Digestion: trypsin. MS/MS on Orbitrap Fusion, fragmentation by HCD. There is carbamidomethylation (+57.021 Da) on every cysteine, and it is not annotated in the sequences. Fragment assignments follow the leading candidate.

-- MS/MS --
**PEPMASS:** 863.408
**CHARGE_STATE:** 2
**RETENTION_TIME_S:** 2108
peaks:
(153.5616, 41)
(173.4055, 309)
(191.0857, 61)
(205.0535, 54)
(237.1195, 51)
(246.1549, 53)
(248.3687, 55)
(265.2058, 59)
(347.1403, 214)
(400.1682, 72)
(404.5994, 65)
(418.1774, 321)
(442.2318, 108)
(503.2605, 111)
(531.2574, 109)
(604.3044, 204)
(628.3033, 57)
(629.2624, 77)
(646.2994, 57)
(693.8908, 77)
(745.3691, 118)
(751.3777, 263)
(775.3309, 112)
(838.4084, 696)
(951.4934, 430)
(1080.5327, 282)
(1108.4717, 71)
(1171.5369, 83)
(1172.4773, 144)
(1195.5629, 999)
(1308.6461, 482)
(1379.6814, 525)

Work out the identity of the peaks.
- y(10), 1195.56
- y(7), 838.41
- y(12), 1379.68
- y(11), 1308.65
- y(8), 951.49
- b(4), 418.18
- y(9), 1080.53
- y(6), 751.38
- b(3), 347.14
- y(5), 604.30
- y(13)-H2O++, 745.37
- b(7), 775.33
- y(4), 503.26
- b(5), 531.26
- b(6)-NH3, 629.26
- b(4)-H2O, 400.17
- a(2), 191.09
- y(2), 246.15

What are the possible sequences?
SMQALDELSFTQEAR, probability 99%

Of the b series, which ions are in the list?
b3, b4, b5 and b7.

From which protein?
(2E,6E)-farnesyl diphosphate synthase (FEAC_05400, A0A0D8FXC4), residues 335 to 349.

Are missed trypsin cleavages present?
Count: 0.

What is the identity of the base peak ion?
The peak at m/z 1195.5629 is the ion y(10), which here means the last 10 residues (DELSFTQEAR), charge 1+.